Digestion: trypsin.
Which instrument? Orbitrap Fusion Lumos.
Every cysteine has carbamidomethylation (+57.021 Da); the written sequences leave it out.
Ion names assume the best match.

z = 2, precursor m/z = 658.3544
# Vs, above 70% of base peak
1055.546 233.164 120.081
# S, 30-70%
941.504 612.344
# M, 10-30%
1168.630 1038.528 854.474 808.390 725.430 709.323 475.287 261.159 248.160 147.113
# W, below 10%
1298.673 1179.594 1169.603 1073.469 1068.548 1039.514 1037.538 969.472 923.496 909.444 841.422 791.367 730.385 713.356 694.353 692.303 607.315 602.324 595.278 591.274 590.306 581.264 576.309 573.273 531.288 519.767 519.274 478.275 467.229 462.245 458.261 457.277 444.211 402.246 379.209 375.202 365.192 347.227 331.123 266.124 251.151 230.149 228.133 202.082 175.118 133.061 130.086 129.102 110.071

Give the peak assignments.
* 1055.546 = y9+
* 233.164 = a2+
* 120.081 = imm(F)
* 941.504 = y8+
* 612.344 = y5+
* 261.159 = b2+
* 725.430 = y6+
* 854.474 = y7+
* 1168.630 = y10+
* 475.287 = y4+
* 248.160 = y2+
* 1038.528 = y9-NH3+
* 147.113 = y1+
* 129.102 = y1-H2O+
* 375.202 = b3+
* 266.124 = internal-HQ
* 202.082 = internal-NS
* 1068.548 = b9+
* 519.767 = y9-NH3++
* 347.227 = y3+
* 841.422 = b7+
* 458.261 = y4-NH3+
* 130.086 = y1-NH3+
* 228.133 = internal-LN
* 923.496 = y8-H2O+
* 331.123 = internal-NSE
* 379.209 = internal-IHQ
* 110.071 = imm(H)
* 230.149 = y2-H2O+
* 1037.538 = y9-H2O+
* 457.277 = y4-H2O+
* 444.211 = internal-LNSE
* 591.274 = b5+
* 969.472 = b8+
* 365.192 = internal-HQV
* 519.274 = y9-H2O++
* 462.245 = y8-H2O++
* 576.309 = y10-NH3++
* 478.275 = internal-IHQV
* 573.273 = b5-H2O+
* 1169.603 = b10+
* 251.151 = internal-IH

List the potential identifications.
1) FLNSEIHQVTK (almost certain)